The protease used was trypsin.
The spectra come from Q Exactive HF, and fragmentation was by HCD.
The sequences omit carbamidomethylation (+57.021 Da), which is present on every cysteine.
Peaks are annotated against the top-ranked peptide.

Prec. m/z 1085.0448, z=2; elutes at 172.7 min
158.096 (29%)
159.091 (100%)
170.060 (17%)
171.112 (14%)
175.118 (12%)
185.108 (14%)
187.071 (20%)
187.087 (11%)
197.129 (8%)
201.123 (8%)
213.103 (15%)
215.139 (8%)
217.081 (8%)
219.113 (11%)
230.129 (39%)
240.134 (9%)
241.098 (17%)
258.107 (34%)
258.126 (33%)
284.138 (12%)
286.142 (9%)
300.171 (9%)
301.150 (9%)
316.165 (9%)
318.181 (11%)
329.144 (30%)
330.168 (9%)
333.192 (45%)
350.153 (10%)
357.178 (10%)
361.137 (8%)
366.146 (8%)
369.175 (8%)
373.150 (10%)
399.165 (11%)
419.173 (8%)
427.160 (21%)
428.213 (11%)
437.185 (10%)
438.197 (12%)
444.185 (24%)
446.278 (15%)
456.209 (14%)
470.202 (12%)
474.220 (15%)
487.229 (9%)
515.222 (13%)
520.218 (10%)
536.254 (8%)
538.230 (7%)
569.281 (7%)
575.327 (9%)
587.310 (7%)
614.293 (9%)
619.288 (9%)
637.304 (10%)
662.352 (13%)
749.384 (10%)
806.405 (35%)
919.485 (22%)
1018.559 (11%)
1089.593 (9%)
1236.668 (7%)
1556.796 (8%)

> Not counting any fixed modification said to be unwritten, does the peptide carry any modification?
Nope.

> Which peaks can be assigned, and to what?
y2 +WK = 333.19, y3 +L = 446.28, y4 +E = 575.33, y5 +S = 662.35, y6 +S = 749.38, y7 +G = 806.41, y8 +L = 919.49, y9 +V = 1018.56, y10 +A = 1089.59, y11 +F = 1236.67, b2 +WA = 258.13, b4 +AD = 444.19, b5 +A = 515.22, b6 +V = 614.29, y2-17 = 316.17, a2 = 230.13, a5 = 487.23, int AV = 171.11, int AD = 187.07, int VT = 201.12, int SE = 217.08, int FA = 219.11, int AAD = 258.11, int DAV = 286.14, int LW = 300.17, int FAV = 318.18, int AADA = 329.14, int SEL = 330.17, int MFA = 350.15, int ADAV = 357.18, int GSSE = 361.14, int SMF = 366.15, int SMFA = 437.19, imm. W = 159.09

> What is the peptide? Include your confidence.
WAADAVTSMFAVLGSSELWK (99%)

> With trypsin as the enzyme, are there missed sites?
Zero.

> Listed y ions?
y2, y3, y4, y5, y6, y7, y8, y9, y10 and y11.

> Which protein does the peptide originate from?
Pherophorin domain-containing protein (CHLRE_06g258800v5, A0A2K3DMI5), residues 466 to 485 (shared; other genes: 1).

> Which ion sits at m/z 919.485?
m/z 919.485 is y8: the last 8 residues (LGSSELWK), charge 1+.